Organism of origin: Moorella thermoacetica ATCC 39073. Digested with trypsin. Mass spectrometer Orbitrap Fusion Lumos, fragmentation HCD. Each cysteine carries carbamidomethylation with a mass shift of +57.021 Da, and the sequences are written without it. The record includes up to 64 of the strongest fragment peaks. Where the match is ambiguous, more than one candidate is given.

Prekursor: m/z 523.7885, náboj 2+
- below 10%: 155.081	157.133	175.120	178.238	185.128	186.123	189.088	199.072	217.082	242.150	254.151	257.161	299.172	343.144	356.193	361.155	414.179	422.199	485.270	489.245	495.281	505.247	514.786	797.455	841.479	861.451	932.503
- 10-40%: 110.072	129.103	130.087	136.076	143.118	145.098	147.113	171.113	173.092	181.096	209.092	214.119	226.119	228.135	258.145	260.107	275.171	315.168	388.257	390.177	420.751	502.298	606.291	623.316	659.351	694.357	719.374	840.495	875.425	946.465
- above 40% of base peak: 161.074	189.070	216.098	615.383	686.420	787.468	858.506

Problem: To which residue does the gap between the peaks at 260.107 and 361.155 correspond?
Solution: The gap equals 101.048 and corresponds to threonine (T), which has a residue mass of 101.048.

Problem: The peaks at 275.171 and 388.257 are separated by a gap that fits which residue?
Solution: Peak-to-peak difference 113.086; matches leucine or isoleucine (L/I), residue mass 113.084.

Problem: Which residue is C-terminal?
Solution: K (lysine).

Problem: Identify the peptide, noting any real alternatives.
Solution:
* GMATALNLQK | 0.99

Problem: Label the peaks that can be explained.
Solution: y1 +K = 147.113, y2 +Q = 275.171, y3 +L = 388.257, y4 +N = 502.298, y5 +L = 615.383, y6 +A = 686.420, y7 +T = 787.468, y8 +A = 858.506, y9++ +M = 495.281, b2 +GM = 189.070, b3 +A = 260.107, b4 +T = 361.155, y1-H2O = 129.103, y1-NH3 = 130.087, y2-H2O = 257.161, y2-NH3 = 258.145, y4-NH3 = 485.270, y8-H2O = 840.495, y8-NH3 = 841.479, y8-H2O++ = 420.751, b4-H2O = 343.144, b5-H2O = 414.179, a2 = 161.074, precursor-H2O++ = 514.786, internal AT-CO = 145.098, internal AT-H2O = 155.081, internal AL-CO = 157.133, internal AT = 173.092, internal AL = 185.128, internal LN = 228.135, internal LQ = 242.150, internal ALN = 299.172, internal NLQ = 356.193

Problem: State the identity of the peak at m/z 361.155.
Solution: What appears at m/z 361.155 is b4, namely the first 4 residues (GMAT), charge 1+.

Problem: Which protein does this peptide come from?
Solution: Anti-sigma-factor antagonist (STAS) domain protein (Moth_1474, Q2RIF5), residues 100 to 109; it is shared, with other genes numbering 1.

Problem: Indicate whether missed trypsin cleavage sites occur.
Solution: Count: 0.

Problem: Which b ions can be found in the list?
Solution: b2, b3 and b4.